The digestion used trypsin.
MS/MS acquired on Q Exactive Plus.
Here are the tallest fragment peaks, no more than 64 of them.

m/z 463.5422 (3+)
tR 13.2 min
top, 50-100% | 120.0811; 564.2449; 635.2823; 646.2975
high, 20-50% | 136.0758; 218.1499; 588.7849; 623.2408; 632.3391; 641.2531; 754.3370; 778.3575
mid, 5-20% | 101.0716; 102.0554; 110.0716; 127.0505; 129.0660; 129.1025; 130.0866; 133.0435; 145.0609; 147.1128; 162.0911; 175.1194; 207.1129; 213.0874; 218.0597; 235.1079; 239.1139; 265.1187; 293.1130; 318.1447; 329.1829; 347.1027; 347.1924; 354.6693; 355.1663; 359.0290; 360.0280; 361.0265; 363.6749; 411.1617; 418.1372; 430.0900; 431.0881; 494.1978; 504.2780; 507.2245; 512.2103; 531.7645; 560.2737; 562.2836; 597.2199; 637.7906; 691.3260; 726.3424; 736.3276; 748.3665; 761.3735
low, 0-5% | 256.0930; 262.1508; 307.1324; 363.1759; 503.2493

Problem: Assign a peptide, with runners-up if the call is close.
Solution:
#1 DGTHTELAGC[Carbamidomethyl]EAK (99%)

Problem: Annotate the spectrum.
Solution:
- 101.0716: internal-AG-CO
- 102.0554: immonium E
- 110.0716: immonium H
- 129.0660: internal-AG
- 129.1025: y1-H2O
- 130.0866: y1-NH3
- 133.0435: immonium C(cam)
- 145.0609: a2
- 147.1128: y1
- 218.0597: internal-GC[Carbamidomethyl]
- 218.1499: y2
- 239.1139: internal-TH
- 256.0930: b3-H2O
- 318.1447: y6^2
- 329.1829: y3-H2O
- 347.1027: internal-GC[Carbamidomethyl]E
- 347.1924: y3
- 411.1617: b4
- 418.1372: internal-AGC[Carbamidomethyl]E
- 494.1978: b5-H2O
- 507.2245: y4
- 512.2103: b5
- 564.2449: y5
- 623.2408: b6-H2O
- 635.2823: y6
- 641.2531: b6
- 726.3424: a7
- 736.3276: b7-H2O
- 748.3665: y7
- 754.3370: b7

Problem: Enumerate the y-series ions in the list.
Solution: y1, y2, y3, y4, y5, y6 and y7.

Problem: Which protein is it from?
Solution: L-type lectin-like domain-containing protein (NEZAVI_LOCUS13129, A0A9P0HLC8), residues 165 to 177.

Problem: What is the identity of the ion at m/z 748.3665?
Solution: m/z 748.3665 corresponds to y7, i.e. the last 7 residues (LAGCEAK), charge 1+.